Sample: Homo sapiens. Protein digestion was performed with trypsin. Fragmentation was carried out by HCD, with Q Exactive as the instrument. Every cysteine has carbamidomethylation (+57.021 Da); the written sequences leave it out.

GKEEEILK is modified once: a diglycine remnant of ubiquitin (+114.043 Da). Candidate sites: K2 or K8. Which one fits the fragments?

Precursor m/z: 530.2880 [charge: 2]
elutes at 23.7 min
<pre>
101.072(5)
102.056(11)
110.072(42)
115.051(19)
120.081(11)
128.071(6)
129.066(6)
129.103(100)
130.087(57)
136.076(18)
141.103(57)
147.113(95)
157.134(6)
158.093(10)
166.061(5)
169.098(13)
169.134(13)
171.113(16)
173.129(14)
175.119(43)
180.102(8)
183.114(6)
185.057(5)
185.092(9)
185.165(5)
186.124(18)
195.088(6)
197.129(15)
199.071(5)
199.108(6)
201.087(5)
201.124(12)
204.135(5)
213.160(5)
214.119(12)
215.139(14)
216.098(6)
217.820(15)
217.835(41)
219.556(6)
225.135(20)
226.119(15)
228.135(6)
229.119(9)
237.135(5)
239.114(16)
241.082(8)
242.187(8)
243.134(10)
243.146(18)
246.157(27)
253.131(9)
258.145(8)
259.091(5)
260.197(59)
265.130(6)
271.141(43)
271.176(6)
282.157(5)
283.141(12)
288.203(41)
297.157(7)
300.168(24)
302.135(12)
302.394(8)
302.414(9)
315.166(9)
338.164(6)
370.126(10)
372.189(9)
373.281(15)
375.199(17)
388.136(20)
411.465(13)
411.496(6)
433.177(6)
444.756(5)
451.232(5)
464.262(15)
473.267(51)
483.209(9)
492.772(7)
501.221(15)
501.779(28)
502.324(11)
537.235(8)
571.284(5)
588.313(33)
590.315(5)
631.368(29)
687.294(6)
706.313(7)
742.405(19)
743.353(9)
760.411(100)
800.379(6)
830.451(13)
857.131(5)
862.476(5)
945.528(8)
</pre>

The site is K2: GK(gg)EEEILK. y1 at 147.113, y2 at 260.197 and y6 at 760.411 will fit K2 but will not fit K8.

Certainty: near certain
Identified fragments: 102.056 = imm(E), 129.103 = y1-H2O, 130.087 = y1-NH3, 147.113 = y1, 242.187 = y2-H2O, 260.197 = y2, 282.157 = b2-H2O, 283.141 = b2-NH3, 300.168 = b2, 370.126 = int(EEE-H2O), 373.281 = y3, 388.136 = int(EEE), 492.772 = y7-H2O²⁺, 501.221 = int(EEEI), 501.779 = y7²⁺, 502.324 = y4, 631.368 = y5, 687.294 = b5, 742.405 = y6-H2O, 760.411 = y6, 800.379 = b6